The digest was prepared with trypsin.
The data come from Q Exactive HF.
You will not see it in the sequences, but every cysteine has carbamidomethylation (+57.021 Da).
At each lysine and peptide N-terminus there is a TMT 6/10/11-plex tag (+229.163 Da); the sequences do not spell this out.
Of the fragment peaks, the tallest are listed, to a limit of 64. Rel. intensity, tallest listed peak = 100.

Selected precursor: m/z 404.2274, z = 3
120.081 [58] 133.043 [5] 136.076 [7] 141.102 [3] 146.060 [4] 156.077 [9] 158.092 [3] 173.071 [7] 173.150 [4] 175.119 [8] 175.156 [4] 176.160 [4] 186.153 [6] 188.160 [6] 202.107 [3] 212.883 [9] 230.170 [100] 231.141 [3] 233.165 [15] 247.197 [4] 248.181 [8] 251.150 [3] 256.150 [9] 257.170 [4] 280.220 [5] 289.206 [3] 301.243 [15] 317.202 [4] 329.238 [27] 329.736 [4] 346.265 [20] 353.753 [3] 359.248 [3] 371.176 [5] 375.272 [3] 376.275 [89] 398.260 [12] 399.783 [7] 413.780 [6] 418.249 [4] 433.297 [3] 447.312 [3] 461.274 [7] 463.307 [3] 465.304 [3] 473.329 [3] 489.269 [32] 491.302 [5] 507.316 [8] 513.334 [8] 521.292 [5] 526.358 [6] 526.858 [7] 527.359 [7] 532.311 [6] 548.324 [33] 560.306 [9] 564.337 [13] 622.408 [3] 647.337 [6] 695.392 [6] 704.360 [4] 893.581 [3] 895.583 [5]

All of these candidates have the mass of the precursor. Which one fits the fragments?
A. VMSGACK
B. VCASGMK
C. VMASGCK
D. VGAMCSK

Answer: B

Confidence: 99%
Labelled peaks: 376.275 (y1), 507.316 (y2), 564.337 (y3), 329.238 (b1), 489.269 (b2), 560.306 (b3), 647.337 (b4), 704.360 (b5), 359.248 (y1-NH3), 301.243 (a1), 461.274 (a2), 532.311 (a3), 133.043 (Imm-C(cam)), 230.170 (tag ion)